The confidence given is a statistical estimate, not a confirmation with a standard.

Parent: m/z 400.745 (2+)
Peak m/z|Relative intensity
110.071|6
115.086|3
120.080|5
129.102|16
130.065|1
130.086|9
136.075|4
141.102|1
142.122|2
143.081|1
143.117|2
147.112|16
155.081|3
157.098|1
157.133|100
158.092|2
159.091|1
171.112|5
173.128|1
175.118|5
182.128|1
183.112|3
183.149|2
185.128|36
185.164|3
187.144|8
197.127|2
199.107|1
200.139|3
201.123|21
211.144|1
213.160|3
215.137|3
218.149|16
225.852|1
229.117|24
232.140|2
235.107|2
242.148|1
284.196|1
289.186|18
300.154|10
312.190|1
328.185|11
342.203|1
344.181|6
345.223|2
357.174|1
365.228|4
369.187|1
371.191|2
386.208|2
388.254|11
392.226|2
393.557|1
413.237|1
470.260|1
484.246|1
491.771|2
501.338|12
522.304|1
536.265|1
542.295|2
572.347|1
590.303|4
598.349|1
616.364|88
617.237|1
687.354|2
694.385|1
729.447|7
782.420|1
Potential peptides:
* ALDLVAAK 99%
PTMs: none; Calculated mass: 799.4804 Da; Explained intensity: 81%; Bonds covered: 7 of 7; Source protein: 26S proteasome non-ATPase regulatory subunit 3 (PSMD3, O43242); Residues: 202-209; Species: Homo sapiens; Neutral mass: 799.475 Da; Order not shown by the fragments: none
Fragment assignments:
* 157.133 = a(2)
* 616.364 = y(6)
* 185.128 = b(2)
* 229.117 = internal LD
* 201.123 = y(2)-17
* 289.186 = y(3)
* 147.112 = y(1)
* 218.149 = y(2)
* 129.102 = y(1)-18
* 501.338 = y(5)
* 388.254 = y(4)
* 328.185 = internal DLV
* 300.154 = b(3)
* 130.086 = y(1)-17
* 729.447 = y(7)
* 171.112 = internal VA
* 365.228 = y(7)^2
* 200.139 = y(2)-18
* 115.086 = internal AA-28
* 213.160 = internal LV
* 185.164 = internal LV-28
* 143.117 = internal VA-28
* 413.237 = b(4)
* 143.081 = internal AA
* 284.196 = internal LVA
* 598.349 = y(6)-18
* 242.148 = internal VAA
* 342.203 = internal LDL

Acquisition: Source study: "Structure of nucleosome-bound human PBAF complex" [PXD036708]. The sample comes from Homo sapiens. Experimental condition: strain: Expi293F; material: purified recombinant PBAF complex bound to acetylated nucleosome; treatment: DSS cross-linking with ADP-BeF3. Protein digestion was performed with trypsin. Acquisition: HCD on Q Exactive.